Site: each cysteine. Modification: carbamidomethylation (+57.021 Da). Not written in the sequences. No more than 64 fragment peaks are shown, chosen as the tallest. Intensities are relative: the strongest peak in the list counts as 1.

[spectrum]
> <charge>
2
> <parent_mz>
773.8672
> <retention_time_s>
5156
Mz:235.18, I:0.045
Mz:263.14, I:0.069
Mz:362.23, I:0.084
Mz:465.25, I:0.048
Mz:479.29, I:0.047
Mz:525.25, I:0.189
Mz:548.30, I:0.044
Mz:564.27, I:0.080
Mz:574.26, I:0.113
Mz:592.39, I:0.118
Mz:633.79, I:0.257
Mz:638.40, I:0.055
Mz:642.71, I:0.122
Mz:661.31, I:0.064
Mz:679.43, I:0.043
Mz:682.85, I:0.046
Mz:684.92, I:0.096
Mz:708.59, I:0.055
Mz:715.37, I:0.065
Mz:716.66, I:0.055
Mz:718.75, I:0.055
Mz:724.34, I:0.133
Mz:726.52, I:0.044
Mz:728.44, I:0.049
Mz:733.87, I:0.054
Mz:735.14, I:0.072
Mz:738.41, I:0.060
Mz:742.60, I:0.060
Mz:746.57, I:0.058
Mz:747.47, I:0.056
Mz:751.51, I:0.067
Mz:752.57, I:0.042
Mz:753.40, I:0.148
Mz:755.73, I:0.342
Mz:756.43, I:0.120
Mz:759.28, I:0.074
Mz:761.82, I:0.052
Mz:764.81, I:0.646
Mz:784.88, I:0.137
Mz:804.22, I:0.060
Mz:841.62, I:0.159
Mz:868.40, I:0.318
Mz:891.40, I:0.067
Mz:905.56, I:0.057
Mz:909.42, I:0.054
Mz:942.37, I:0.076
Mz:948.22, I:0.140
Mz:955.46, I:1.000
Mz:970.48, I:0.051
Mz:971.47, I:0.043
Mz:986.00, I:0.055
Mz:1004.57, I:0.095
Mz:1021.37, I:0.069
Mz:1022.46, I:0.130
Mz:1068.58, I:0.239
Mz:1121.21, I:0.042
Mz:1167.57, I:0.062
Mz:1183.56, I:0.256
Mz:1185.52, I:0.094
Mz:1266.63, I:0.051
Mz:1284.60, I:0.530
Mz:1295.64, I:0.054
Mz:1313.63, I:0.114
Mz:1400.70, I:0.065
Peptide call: VYTDLSDDLYQSK
Estimated probability: 0.99
Not ruled out: none close
Calculated mass: 1545.7199 Da | Precursor mass error: -0.0 ppm | Matched intensity: 68% | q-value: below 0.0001 | Protein: Glutamate synthase, large subunit (gltB, A0A0H3KEH4) | Position in protein: 203-215 | Organism: Staphylococcus aureus | Order not shown by the fragments: none
Peak annotations: 235.18 [a2]; 263.14 [b2]; 362.23 [y3]; 479.29 [b4]; 525.25 [y4]; 564.27 [a5]; 574.26 [b5-H2O]; 592.39 [b5]; 633.79 [y11-H2O²⁺]; 638.40 [y5]; 642.71 [y11²⁺]; 661.31 [b6-H2O]; 679.43 [b6]; 724.34 [y12²⁺]; 753.40 [y6]; 764.81 [p-H2O²⁺]; 868.40 [y7]; 891.40 [b8-H2O]; 909.42 [b8]; 955.46 [y8]; 1004.57 [b9-H2O]; 1022.46 [b9]; 1068.58 [y9]; 1167.57 [b10-H2O]; 1183.56 [y10]; 1185.52 [b10]; 1266.63 [y11-H2O]; 1284.60 [y11]; 1295.64 [b11-H2O]; 1313.63 [b11]; 1400.70 [b12]

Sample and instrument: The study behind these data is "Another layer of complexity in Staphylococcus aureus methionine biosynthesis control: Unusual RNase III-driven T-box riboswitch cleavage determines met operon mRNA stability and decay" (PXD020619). The origin of the sample is Staphylococcus aureus subsp. aureus str. Newman. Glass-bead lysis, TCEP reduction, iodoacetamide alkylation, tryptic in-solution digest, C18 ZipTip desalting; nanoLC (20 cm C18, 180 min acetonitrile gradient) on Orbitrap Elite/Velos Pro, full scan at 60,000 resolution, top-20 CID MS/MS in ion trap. Cleavage enzyme: trypsin. The peptide ions were fragmented by CID. MS2 resolution: low (0.5 m/z tolerance).